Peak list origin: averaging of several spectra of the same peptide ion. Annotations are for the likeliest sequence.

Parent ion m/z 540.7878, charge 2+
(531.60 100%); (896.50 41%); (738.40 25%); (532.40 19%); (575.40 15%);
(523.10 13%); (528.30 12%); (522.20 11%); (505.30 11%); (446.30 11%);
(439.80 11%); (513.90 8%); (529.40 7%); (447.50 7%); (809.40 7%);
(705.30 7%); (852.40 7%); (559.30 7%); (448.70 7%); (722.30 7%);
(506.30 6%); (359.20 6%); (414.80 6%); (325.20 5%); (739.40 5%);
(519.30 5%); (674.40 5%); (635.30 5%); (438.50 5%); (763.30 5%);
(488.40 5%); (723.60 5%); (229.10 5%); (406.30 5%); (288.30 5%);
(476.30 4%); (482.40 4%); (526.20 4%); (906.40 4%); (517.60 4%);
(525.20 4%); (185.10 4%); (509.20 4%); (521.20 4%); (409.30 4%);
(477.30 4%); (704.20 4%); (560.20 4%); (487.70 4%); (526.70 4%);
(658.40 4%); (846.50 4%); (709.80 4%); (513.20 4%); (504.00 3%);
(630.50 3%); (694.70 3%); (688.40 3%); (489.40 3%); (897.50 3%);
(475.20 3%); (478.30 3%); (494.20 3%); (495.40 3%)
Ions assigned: b2 (185.10), b4-18 (325.20), y3 (359.20), y8-18^2 (439.80), y4 (446.30), y9^2 (505.30), b5 (506.30), precursor-18^2 (531.60), y5 (575.40), b6 (635.30), b7 (722.30), y6 (738.40), y6 isotope (739.40), y7 (809.40), y8 (896.50), y8 isotope (897.50), b9 (906.40)
What it could be:
1) ALSAYESALR (confidence 99%)
Modified residues: none; Molecular formula: C47H77N13O16; Monoisotopic mass: 1079.5611 Da; Protein: General transcriptional corepressor ssn6 (ssn6, O60184); Residues: 353-362; Taxon: Schizosaccharomyces pombe; Residues the ladder does not order: A8-L9

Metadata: Derived from Schizosaccharomyces pombe. Fragmentation type: CID. MS2 resolution: low (0.5 m/z tolerance).